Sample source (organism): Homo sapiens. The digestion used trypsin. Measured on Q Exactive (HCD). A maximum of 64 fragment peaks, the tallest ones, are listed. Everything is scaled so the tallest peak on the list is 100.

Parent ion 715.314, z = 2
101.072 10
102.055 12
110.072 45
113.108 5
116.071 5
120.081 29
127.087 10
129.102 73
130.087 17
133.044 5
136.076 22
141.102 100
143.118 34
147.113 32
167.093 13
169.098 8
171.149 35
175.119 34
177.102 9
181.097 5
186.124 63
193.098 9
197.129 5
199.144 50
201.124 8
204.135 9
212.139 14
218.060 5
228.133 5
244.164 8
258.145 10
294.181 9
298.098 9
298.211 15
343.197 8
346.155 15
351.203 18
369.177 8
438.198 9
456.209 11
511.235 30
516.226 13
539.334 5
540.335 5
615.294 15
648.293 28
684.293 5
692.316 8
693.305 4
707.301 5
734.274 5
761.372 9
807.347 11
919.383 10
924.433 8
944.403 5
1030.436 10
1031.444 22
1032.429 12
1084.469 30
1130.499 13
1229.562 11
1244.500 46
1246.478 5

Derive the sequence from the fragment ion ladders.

The neutral mass calculated from the precursor m/z 715.314 and charge 2+ is 1428.613 Da.

The y ladder begins at 19.018 (water plus a proton) and is read from the C-terminus:
y1 147.113: +128.095 = K
y2 294.181: +147.068 = F
y3 351.203: +57.022 = G
y4 511.235: +160.032 = C(+57.02)
y5 648.293: +137.058 = H
y6 761.372: +113.079 = L/I
y7 924.433: +163.061 = Y
y8 1084.469: +160.036 = C(+57.02)
y9 1244.500: +160.031 = C(+57.02)
End of the y ladder to MH+: 185.12 = K with the terminal +57.02

From a start of one proton (1.007), the b ions read from the N-terminal end:
b1 186.124: +185.117 = K with the terminal +57.02
b2 346.155: +160.031 = C(+57.02)
b? 919.383: +573.228 = a stretch of undetermined residues

The peptide matched here is (+57.02)-KC(+57.02)C(+57.02)YLHC(+57.02)GFK; its mass is calculated as 1428.610 Da. These steps cannot tell L from I.

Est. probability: 85%
Runners-up: K(+57.02)C(+57.02)C(+57.02)YLHC(+57.02)GFK, probability 5%
Annotated peaks, assuming the first: 110.07 immonium H | 120.08 immonium F | 129.10 y1-H2O | 130.09 y1-NH3 | 133.04 immonium C(cam) | 136.08 immonium Y | 147.11 y1 | 186.12 b1 | 294.18 y2 | 346.16 b2 | 351.20 y3 | 511.24 y4 | 648.29 y5 | 761.37 y6 | 919.38 b6 | 924.43 y7 | 1084.47 y8 | 1244.50 y9